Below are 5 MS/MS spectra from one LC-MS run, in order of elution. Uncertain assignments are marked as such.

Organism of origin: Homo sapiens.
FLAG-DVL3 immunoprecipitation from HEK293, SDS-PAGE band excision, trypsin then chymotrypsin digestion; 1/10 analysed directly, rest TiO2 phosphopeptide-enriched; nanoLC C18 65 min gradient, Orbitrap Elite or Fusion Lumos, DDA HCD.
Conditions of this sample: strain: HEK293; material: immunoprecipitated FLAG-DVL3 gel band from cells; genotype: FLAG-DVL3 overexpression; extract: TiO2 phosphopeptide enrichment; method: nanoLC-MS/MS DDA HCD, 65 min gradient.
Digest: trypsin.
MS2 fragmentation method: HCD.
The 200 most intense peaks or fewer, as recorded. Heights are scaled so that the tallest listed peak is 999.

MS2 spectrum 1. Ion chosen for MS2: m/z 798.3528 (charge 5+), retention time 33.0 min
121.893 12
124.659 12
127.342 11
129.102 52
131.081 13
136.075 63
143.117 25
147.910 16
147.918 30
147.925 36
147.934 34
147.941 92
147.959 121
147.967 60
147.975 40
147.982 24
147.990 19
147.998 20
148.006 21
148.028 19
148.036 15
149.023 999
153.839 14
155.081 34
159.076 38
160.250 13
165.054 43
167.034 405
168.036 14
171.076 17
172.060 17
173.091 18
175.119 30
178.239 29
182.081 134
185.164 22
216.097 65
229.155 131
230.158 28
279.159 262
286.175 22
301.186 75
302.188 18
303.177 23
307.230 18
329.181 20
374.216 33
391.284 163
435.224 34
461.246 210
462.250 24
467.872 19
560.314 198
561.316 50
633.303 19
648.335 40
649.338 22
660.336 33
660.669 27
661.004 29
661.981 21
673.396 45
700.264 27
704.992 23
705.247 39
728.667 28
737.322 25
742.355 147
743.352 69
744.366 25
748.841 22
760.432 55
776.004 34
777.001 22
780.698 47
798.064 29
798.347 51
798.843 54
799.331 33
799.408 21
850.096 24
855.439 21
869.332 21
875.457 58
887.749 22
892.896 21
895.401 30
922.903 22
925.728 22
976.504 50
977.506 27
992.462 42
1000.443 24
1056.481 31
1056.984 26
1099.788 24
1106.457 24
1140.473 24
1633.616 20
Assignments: 131.081 -> a2; 159.076 -> b2; 175.119 -> y1; 216.097 -> b3; 301.186 -> a4; 302.188 -> a4 isotope; 303.177 -> y2; 329.181 -> b4; 374.216 -> y3; 461.246 -> y4; 462.250 -> y4 isotope; 560.314 -> y5; 561.316 -> y5 isotope; 673.396 -> y6; 737.322 -> b22^3; 744.366 -> b8; 760.432 -> y7; 798.347 -> parent^5; 875.457 -> y8; 976.504 -> y9; 977.506 -> y9 isotope; 1056.481 -> b22-98^2; 1056.984 -> b22-98^2 isotope
Candidate sequences:
1. TGGIGDSRPPS[Phospho]FHPHAGGGSQEN[Deamidated]LDNDTETDSLVSAQR - 0.30
2. TGGIGDSRPPS[Phospho]FHPHAGGGSQENLDN[Deamidated]DTETDSLVSAQR - 0.30
3. TGGIGDSRPPSFHPHAGGGS[Phospho]QENLDNDTETDSLVSAQR picked at isotope +1 - 0.10
4. TGGIGDSRPPS[Phospho]FHPHAGGGSQ[Deamidated]ENLDNDTETDSLVSAQR - 0.05
5. something else - 0.25

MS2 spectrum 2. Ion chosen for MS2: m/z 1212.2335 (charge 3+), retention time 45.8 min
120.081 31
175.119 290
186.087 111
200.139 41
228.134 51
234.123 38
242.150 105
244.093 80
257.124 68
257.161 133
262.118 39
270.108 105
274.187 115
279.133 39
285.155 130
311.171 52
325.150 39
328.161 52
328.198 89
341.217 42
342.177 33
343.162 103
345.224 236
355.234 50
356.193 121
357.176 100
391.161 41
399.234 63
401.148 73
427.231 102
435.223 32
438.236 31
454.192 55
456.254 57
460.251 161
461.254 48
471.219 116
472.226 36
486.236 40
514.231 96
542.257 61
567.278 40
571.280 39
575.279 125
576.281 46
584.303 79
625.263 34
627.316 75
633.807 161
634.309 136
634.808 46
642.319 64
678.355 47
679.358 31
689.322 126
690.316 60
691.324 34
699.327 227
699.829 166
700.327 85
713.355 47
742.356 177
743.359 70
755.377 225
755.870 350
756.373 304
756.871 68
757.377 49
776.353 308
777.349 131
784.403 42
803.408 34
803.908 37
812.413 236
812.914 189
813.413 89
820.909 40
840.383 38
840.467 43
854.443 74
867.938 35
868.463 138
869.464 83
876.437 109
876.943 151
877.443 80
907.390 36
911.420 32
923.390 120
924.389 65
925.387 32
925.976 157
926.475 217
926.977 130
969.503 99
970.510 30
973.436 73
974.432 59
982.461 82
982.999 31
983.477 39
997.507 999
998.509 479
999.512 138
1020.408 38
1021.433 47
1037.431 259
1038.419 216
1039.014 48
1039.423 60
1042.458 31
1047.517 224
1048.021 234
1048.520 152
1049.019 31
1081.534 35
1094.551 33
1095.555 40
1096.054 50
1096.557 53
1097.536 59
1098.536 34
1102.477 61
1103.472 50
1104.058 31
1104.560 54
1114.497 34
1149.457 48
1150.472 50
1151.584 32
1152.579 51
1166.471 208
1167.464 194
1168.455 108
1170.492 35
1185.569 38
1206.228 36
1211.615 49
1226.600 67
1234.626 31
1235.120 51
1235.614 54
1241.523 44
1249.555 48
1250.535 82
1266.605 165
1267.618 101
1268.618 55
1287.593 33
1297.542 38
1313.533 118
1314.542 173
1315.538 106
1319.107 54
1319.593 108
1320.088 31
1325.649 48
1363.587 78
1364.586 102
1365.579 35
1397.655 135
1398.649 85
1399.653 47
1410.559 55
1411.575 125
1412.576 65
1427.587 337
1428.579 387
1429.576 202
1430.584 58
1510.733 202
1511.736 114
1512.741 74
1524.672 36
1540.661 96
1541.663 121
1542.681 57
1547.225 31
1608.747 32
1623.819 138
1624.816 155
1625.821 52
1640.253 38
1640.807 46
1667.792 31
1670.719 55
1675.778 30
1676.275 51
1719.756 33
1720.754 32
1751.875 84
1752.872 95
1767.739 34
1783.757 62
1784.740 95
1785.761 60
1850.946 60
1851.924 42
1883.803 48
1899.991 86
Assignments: 120.081 -> imm(F); 175.119 -> y1; 186.087 -> b3; 200.139 -> int. QV-28; 228.134 -> int. QV; 242.150 -> int. LQ; 244.093 -> int. NE; 257.161 -> y2-17; 270.108 -> int. PGD; 274.187 -> y2; 285.155 -> b4; 325.150 -> int. VNE-18; 328.198 -> y3-17; 341.217 -> int. LQV; 342.177 -> int. QVN; 343.162 -> int. VNE; 345.224 -> y3; 355.234 -> int. LLQ; 356.193 -> b5; 357.176 -> int. NEI; 391.161 -> int. FEN; 399.234 -> a6; 401.148 -> int. PGDM; 427.231 -> b6; 456.254 -> int. GRIE; 460.251 -> y4; 461.254 -> y4 isotope; 471.219 -> int. QVNE; 472.226 -> int. QVNE isotope; 514.231 -> int. PGDML; 542.257 -> b7; 575.279 -> y5; 576.281 -> y5 isotope; 627.316 -> int. PGDMLL; 633.807 -> b14^2; 634.309 -> b14^2 isotope; 634.808 -> b14^2 2nd isotope; 689.322 -> y6; 690.316 -> b15-18^2; 699.327 -> b15^2; 699.829 -> b15^2 isotope; 700.327 -> b15^2 2nd isotope; 755.377 -> b9; 755.870 -> b16^2; 756.373 -> b16^2 isotope; 756.871 -> b16^2 2nd isotope; 757.377 -> b16^2 3rd isotope; 776.353 -> y7; 803.408 -> b17-18^2; 803.908 -> b17-18^2 isotope; 812.413 -> b17^2; 812.914 -> b17^2 isotope; 813.413 -> b17^2 2nd isotope; 840.467 -> a10; 868.463 -> b10; 869.464 -> b10 isotope; 876.437 -> b18^2; 876.943 -> b18^2 isotope; 877.443 -> b18^2 2nd isotope; 923.390 -> y8; 924.389 -> y8 isotope; 925.387 -> y8 2nd isotope; 925.976 -> b19^2; 926.475 -> b19^2 isotope; 926.977 -> b19^2 2nd isotope; 973.436 -> y9-64; 974.432 -> y9-64 isotope; 982.999 -> b20^2; 997.507 -> b11; 998.509 -> b11 isotope; 999.512 -> b11 2nd isotope; 1020.408 -> y9-17; 1037.431 -> y9; 1039.014 -> b21-17^2; 1047.517 -> b21^2; 1048.021 -> b21^2 isotope; 1048.520 -> b21^2 2nd isotope; 1049.019 -> b21^2 3rd isotope; 1094.551 -> b12; 1095.555 -> b22-17^2; 1096.054 -> b22-17^2 isotope; 1096.557 -> b22-17^2 2nd isotope; 1102.477 -> y10-64; 1103.472 -> y10-64 isotope; 1104.058 -> b22^2; 1104.560 -> b22^2 isotope; 1149.457 -> y10-17; 1151.584 -> b13; 1166.471 -> y10; 1167.464 -> y10 isotope; 1206.228 -> parent-18^3; 1226.600 -> b24-17^2; 1266.605 -> b14; 1267.618 -> b14 isotope; 1268.618 -> b14 2nd isotope; 1287.593 -> y23-64^2; 1313.533 -> y11; 1314.542 -> y11 isotope; 1315.538 -> y11 2nd isotope; 1319.593 -> y23^2; 1320.088 -> y23^2 isotope; 1397.655 -> b15; 1398.649 -> b15 isotope; 1399.653 -> b15 2nd isotope; 1410.559 -> y12-18; 1428.579 -> y12; 1429.576 -> y12 isotope; 1430.584 -> y12 2nd isotope; 1510.733 -> b16; 1511.736 -> b16 isotope; 1512.741 -> b16 2nd isotope; 1541.663 -> y13; 1547.225 -> y27^2; 1623.819 -> b17; 1624.816 -> b17 isotope; 1625.821 -> b17 2nd isotope; 1640.253 -> y29^2; 1675.778 -> y30^2; 1676.275 -> y30^2 isotope; 1751.875 -> b18; 1752.872 -> b18 isotope; 1784.740 -> y15; 1850.946 -> b19; 1883.803 -> y16
Candidate sequences:
1. GGAVAADGRIEPGDMLLQVNEIN[Deamidated]FENM[Oxidation]SNDDAVR - 0.40
2. GGAVAADGRIEPGDMLLQVNEINFENM[Oxidation]SNDDAVR picked at isotope +1 - 0.30
3. GGAVAADGRIEPGDMLLQVN[Deamidated]EINFENM[Oxidation]SNDDAVR - 0.15
4. something else - 0.15

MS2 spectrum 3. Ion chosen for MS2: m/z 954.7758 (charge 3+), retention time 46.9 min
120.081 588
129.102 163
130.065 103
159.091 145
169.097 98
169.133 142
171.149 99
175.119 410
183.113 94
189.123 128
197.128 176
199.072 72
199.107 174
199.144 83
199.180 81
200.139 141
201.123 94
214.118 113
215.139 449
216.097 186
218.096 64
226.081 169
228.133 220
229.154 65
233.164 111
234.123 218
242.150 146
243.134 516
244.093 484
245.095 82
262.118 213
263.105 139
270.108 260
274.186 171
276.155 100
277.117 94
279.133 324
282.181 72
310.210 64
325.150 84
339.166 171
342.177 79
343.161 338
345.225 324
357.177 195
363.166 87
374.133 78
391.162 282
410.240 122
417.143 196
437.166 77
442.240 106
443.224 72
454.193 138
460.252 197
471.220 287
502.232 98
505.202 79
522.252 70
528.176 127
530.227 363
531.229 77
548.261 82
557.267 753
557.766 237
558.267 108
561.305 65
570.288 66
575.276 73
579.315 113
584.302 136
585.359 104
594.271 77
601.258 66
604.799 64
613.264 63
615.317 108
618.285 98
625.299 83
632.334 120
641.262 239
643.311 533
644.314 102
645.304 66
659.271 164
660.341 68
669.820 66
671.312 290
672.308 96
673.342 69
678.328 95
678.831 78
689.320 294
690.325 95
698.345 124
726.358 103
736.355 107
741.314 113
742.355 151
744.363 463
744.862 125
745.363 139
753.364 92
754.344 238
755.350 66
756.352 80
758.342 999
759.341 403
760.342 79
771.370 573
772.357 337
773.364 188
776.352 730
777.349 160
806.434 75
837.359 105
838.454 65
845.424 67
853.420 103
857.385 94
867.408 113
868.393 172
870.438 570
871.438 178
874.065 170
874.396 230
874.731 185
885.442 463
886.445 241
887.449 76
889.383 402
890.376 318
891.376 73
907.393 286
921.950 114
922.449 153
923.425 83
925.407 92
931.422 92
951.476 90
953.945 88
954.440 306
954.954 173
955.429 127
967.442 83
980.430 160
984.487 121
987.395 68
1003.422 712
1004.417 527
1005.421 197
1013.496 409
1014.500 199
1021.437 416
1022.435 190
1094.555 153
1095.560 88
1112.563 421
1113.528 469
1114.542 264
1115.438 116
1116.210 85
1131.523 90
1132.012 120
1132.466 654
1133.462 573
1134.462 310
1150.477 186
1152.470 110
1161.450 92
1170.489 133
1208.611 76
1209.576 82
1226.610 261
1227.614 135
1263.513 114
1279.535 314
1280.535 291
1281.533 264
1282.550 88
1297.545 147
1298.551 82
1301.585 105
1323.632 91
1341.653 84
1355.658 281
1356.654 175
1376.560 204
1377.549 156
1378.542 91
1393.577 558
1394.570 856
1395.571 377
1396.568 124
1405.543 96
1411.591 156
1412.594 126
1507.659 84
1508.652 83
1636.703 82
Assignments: 120.081 -> imm(F); 175.119 -> y1; 200.139 -> int. QV-28; 214.118 -> int. VN; 215.139 -> a2; 216.097 -> int. NE-28; 226.081 -> int. NE-18; 228.133 -> int. QV; 242.150 -> int. LQ; 243.134 -> b2; 244.093 -> int. NE; 245.095 -> int. NE isotope; 270.108 -> int. PGD; 274.186 -> y2; 277.117 -> int. FE; 279.133 -> y5-18^2; 325.150 -> int. VNE-18; 339.166 -> int. NEI-18; 342.177 -> int. QVN; 343.161 -> int. VNE; 345.225 -> y3; 357.177 -> int. NEI; 374.133 -> int. N[Ammonia-loss]FE; 391.162 -> int. FEN; 417.143 -> int. PGDM[Oxidation]; 442.240 -> y4-18; 443.224 -> y4-17; 454.193 -> int. NEIN[Ammonia-loss]; 460.252 -> y4; 471.220 -> int. QVNE; 530.227 -> int. PGDM[Oxidation]L; 531.229 -> int. PGDM[Oxidation]L isotope; 557.267 -> y5-18; 558.267 -> y5-18 isotope; 575.276 -> y5; 641.262 -> b6-18; 643.311 -> int. PGDM[Oxidation]LL; 644.314 -> int. PGDM[Oxidation]LL isotope; 659.271 -> b6; 671.312 -> y6-18; 689.320 -> y6; 690.325 -> y6 isotope; 744.363 -> a7; 745.363 -> a7 isotope; 754.344 -> b7-18; 755.350 -> b7-18 isotope; 758.342 -> y7-18; 759.341 -> y7-18 isotope; 760.342 -> y7-18 2nd isotope; 772.357 -> b7; 773.364 -> b7 isotope; 776.352 -> y7; 777.349 -> y7 isotope; 874.065 -> y23^3; 874.396 -> y23^3 isotope; 874.731 -> y23^3 2nd isotope; 885.442 -> b8; 886.445 -> b8 isotope; 887.449 -> b8 2nd isotope; 889.383 -> y8-18; 890.376 -> y8-17; 891.376 -> y8-17 isotope; 907.393 -> y8; 925.407 -> y16^2; 980.430 -> y17-18^2; 1003.422 -> y9-18; 1004.417 -> y9-18 isotope; 1005.421 -> y9-18 2nd isotope; 1013.496 -> b9; 1014.500 -> b9 isotope; 1021.437 -> y9; 1022.435 -> y9 isotope; 1094.555 -> b10-18; 1095.560 -> b10-18 isotope; 1112.563 -> b10; 1132.466 -> y10-18; 1133.462 -> y10-18 isotope; 1134.462 -> y10-18 2nd isotope; 1150.477 -> y10; 1208.611 -> b11-18; 1209.576 -> b11-17; 1226.610 -> b11; 1227.614 -> b11 isotope; 1279.535 -> y11-18; 1280.535 -> y11-18 isotope; 1281.533 -> y11-18 2nd isotope; 1297.545 -> y11; 1298.551 -> y11 isotope; 1301.585 -> y23-18^2; 1355.658 -> b12; 1356.654 -> b12 isotope; 1376.560 -> y12-18; 1394.570 -> y12; 1395.571 -> y12 isotope; 1396.568 -> y12 2nd isotope; 1507.659 -> y13; 1508.652 -> y13 isotope; 1636.703 -> y14
Candidate sequences:
1. IEPGDM[Oxidation]LLQVNEIN[Ammonia-loss]FENMSNDDAVR - 0.30
2. IEP[Oxidation]GDMLLQVNEIN[Ammonia-loss]FENMSNDDAVR - 0.05
3. something else - 0.65

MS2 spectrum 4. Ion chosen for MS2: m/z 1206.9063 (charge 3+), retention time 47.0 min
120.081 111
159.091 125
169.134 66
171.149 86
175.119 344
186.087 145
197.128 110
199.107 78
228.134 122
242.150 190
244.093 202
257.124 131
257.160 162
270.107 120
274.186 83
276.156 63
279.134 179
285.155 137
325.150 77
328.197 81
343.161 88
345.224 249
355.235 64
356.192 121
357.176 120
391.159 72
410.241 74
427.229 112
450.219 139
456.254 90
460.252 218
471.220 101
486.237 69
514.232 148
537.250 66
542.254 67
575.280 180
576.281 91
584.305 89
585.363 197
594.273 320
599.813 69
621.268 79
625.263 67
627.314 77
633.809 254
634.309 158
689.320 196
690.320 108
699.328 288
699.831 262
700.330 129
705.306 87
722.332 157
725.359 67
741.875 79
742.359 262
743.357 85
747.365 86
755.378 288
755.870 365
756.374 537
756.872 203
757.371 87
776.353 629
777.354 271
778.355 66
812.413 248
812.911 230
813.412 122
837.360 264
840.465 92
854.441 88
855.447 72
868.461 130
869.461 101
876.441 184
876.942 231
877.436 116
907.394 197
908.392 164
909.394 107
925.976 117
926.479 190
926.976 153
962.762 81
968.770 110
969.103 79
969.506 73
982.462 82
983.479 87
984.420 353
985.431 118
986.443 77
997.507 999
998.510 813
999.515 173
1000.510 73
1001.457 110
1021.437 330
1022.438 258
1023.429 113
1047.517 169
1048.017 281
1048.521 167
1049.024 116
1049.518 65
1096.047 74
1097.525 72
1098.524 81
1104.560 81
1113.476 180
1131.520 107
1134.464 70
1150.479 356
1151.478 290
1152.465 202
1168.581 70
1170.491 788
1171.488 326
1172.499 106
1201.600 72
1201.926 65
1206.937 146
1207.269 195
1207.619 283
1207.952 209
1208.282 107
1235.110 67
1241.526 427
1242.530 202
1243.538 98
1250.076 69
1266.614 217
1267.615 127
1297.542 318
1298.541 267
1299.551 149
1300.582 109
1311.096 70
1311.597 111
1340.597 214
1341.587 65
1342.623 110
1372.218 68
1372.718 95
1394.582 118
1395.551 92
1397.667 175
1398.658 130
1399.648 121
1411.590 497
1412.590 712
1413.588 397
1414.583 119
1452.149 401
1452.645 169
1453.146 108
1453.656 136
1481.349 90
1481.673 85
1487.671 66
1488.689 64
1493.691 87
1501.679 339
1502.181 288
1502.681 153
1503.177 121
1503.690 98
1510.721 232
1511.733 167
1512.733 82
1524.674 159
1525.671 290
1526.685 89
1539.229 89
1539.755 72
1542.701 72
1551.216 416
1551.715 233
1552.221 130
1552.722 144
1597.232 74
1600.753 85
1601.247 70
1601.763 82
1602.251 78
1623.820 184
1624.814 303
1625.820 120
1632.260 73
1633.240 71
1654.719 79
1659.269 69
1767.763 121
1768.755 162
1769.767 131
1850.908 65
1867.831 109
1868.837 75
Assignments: 120.081 -> imm(F); 175.119 -> y1; 186.087 -> b3; 228.134 -> int. QV; 242.150 -> int. LQ; 244.093 -> int. NE; 257.160 -> y2-17; 270.107 -> int. PGD; 274.186 -> y2; 279.134 -> y5-18^2; 285.155 -> b4; 325.150 -> int. VNE-18; 328.197 -> y3-17; 343.161 -> int. VNE; 345.224 -> y3; 355.235 -> int. LLQ; 356.192 -> b5; 357.176 -> int. NEI; 391.159 -> int. NFE; 427.229 -> b6; 456.254 -> int. GRIE; 460.252 -> y4; 471.220 -> int. QVNE; 514.232 -> int. PGDML; 542.254 -> b7; 575.280 -> y5; 576.281 -> y5 isotope; 627.314 -> int. PGDMLL; 633.809 -> b14^2; 634.309 -> b14^2 isotope; 689.320 -> y6; 690.320 -> y6 isotope; 699.328 -> b15^2; 699.831 -> b15^2 isotope; 700.330 -> b15^2 2nd isotope; 755.378 -> b9; 755.870 -> b16^2; 756.374 -> b16^2 isotope; 756.872 -> b16^2 2nd isotope; 757.371 -> b16^2 3rd isotope; 776.353 -> y7; 777.354 -> y7 isotope; 778.355 -> y7 2nd isotope; 812.413 -> b17^2; 812.911 -> b17^2 isotope; 813.412 -> b17^2 2nd isotope; 840.465 -> a10; 868.461 -> b10; 869.461 -> b10 isotope; 876.441 -> b18^2; 876.942 -> b18^2 isotope; 877.436 -> b18^2 2nd isotope; 907.394 -> y8; 908.392 -> y8 isotope; 909.394 -> y8 2nd isotope; 925.976 -> b19^2; 926.479 -> b19^2 isotope; 926.976 -> b19^2 2nd isotope; 969.506 -> a11; 997.507 -> b11; 998.510 -> b11 isotope; 999.515 -> b11 2nd isotope; 1000.510 -> b11 3rd isotope; 1021.437 -> y9; 1022.438 -> y9 isotope; 1047.517 -> b21^2; 1048.017 -> b21^2 isotope; 1048.521 -> b21^2 2nd isotope; 1049.024 -> b21^2 3rd isotope; 1150.479 -> y10; 1151.478 -> y10 isotope; 1266.614 -> b14; 1267.615 -> b14 isotope; 1297.542 -> y11; 1298.541 -> y11 isotope; 1299.551 -> y11 2nd isotope; 1311.096 -> y23^2; 1311.597 -> y23^2 isotope; 1411.590 -> y12; 1412.590 -> y12 isotope; 1413.588 -> y12 2nd isotope; 1414.583 -> y12 3rd isotope; 1493.691 -> b16-17; 1510.721 -> b16; 1511.733 -> b16 isotope; 1512.733 -> b16 2nd isotope; 1524.674 -> y13; 1525.671 -> y13 isotope; 1526.685 -> y13 2nd isotope; 1623.820 -> b17; 1624.814 -> b17 isotope; 1625.820 -> b17 2nd isotope; 1767.763 -> y15; 1768.755 -> y15 isotope; 1769.767 -> y15 2nd isotope
Candidate sequences:
1. GGAVAADGRIEPGDMLLQVNEINFENMSNDDAVR picked at isotope +1 - 0.60
2. GGAVAADGRIEPGDMLLQVN[Deamidated]EINFENMSNDDAVR - 0.25
3. GGAVAADGRIEPGDMLLQVNEIN[Deamidated]FENMSNDDAVR - 0.05
4. something else - 0.10

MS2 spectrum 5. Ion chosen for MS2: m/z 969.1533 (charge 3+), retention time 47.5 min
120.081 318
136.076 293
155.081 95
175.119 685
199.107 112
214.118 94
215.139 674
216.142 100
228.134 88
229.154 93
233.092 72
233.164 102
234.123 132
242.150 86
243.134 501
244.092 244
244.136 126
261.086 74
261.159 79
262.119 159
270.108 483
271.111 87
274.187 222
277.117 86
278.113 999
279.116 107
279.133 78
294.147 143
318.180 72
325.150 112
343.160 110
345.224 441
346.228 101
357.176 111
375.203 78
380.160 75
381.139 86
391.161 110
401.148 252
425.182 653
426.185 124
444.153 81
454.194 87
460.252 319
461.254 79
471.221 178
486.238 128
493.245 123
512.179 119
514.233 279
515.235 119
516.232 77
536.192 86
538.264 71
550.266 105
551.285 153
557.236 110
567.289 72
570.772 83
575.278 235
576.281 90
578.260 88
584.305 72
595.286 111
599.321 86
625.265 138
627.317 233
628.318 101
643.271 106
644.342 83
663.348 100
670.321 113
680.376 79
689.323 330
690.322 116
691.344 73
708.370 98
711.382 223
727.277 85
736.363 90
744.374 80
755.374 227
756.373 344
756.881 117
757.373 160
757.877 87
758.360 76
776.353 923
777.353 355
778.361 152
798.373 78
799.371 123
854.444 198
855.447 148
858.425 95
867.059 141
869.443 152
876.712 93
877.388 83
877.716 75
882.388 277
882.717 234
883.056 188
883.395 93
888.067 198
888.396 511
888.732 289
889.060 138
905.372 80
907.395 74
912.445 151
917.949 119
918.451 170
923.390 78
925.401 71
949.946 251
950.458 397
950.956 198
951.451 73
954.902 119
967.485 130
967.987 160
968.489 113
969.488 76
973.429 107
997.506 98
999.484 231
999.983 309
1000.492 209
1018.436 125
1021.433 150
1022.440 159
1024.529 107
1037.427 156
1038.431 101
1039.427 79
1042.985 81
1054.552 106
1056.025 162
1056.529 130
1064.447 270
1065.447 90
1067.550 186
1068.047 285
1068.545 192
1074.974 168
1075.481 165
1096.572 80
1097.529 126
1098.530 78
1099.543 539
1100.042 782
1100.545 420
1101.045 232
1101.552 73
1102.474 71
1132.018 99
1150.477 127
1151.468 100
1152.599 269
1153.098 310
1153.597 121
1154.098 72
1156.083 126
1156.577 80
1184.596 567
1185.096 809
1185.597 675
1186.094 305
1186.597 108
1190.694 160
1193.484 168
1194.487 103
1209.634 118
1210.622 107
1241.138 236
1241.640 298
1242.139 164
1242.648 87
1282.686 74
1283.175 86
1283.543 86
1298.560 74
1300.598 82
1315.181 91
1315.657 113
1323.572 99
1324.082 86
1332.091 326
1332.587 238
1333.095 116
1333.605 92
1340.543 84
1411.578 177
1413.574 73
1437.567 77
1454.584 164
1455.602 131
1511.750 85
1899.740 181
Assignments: 120.081 -> imm(F); 136.076 -> imm(Y); 228.134 -> int. GGI; 261.086 -> b2-17; 277.117 -> y2-17; 278.113 -> b2; 279.116 -> b2 isotope; 294.147 -> y2; 318.180 -> int. FLG; 343.160 -> int. DGGI; 375.203 -> int. NFL; 425.182 -> b3; 426.185 -> b3 isotope; 538.264 -> b4; 551.285 -> y5; 567.289 -> a5; 578.260 -> b5-17; 595.286 -> b5; 680.376 -> a6; 691.344 -> b6-17; 708.370 -> b6; 756.373 -> y14^2; 756.881 -> y14^2 isotope; 917.949 -> y18-64^2; 918.451 -> y18-64^2 isotope; 949.946 -> y18^2; 967.485 -> y19-64^2; 967.987 -> y19-64^2 isotope; 968.489 -> y19-64^2 2nd isotope; 999.484 -> y19^2; 999.983 -> y19^2 isotope; 1000.492 -> y19^2 2nd isotope; 1054.552 -> y10; 1056.025 -> y20^2; 1056.529 -> y20^2 isotope; 1099.543 -> y21^2; 1100.042 -> y21^2 isotope; 1100.545 -> y21^2 2nd isotope; 1101.045 -> y21^2 3rd isotope; 1152.599 -> y23-64^2; 1153.098 -> y23-64^2 isotope; 1153.597 -> y23-64^2 2nd isotope; 1154.098 -> y23-64^2 3rd isotope; 1156.083 -> y22^2; 1156.577 -> y22^2 isotope; 1184.596 -> y23^2; 1185.096 -> y23^2 isotope; 1185.597 -> y23^2 2nd isotope; 1186.094 -> y23^2 3rd isotope; 1241.138 -> y24^2; 1241.640 -> y24^2 isotope; 1242.139 -> y24^2 2nd isotope; 1242.648 -> y24^2 3rd isotope; 1511.750 -> y14
Candidate sequences:
1. YNFLGISIVGQSN[Deamidated]ERGDGGIYIGSIM[Oxidation]K - 0.70
2. YNFLGISIVGQ[Deamidated]SNERGDGGIYIGSIM[Oxidation]K - 0.15